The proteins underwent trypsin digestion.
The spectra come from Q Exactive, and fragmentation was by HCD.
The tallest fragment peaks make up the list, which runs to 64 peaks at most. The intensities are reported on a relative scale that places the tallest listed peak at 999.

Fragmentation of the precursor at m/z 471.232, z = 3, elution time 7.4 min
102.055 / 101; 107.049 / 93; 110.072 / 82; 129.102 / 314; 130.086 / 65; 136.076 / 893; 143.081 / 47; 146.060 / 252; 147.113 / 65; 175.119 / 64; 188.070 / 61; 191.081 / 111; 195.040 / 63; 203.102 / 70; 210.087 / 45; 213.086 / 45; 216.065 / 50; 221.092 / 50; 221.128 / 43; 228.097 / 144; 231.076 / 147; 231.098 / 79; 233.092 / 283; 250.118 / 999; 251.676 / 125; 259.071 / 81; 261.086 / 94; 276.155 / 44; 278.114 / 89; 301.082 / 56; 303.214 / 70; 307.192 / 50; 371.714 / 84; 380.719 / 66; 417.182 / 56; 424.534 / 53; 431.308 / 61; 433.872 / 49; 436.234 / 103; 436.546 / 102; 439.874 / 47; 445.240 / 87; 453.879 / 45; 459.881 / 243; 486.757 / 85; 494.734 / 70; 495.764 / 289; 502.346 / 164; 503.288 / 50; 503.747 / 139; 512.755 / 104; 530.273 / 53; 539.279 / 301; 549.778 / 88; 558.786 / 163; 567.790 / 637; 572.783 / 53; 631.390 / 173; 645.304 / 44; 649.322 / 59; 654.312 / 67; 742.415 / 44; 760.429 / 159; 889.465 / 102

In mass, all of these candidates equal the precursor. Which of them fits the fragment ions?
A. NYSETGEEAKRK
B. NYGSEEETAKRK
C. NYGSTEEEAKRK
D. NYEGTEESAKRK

C, i.e. NYGSTEEEAKRK. Matches among the b and y ions: 11 for A, 10 for B, 15 for C and 8 for D.

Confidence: secure, 99%
Annotated peaks: imm E 102.055; y1-H2O 129.102; y1-NH3 130.086; imm Y 136.076; y1 147.113; int. TE-CO 203.102; int. TE-H2O 213.086; int. YG 221.092; int. TE 231.098; a2 250.118; y4++ 251.676; b2-NH3 261.086; b2 278.114; y2 303.214; y5-H2O++ 307.192; y6-H2O++ 371.714; y6++ 380.719; y3 431.308; y7-H2O++ 436.234; y7++ 445.240; y8-H2O++ 486.757; y8++ 495.764; y4 502.346; y9-H2O++ 530.273; y9++ 539.279; y10-H2O++ 558.786; y10++ 567.790; y5 631.390; y11++ 649.322; y6-H2O 742.415; y6 760.429; y7 889.465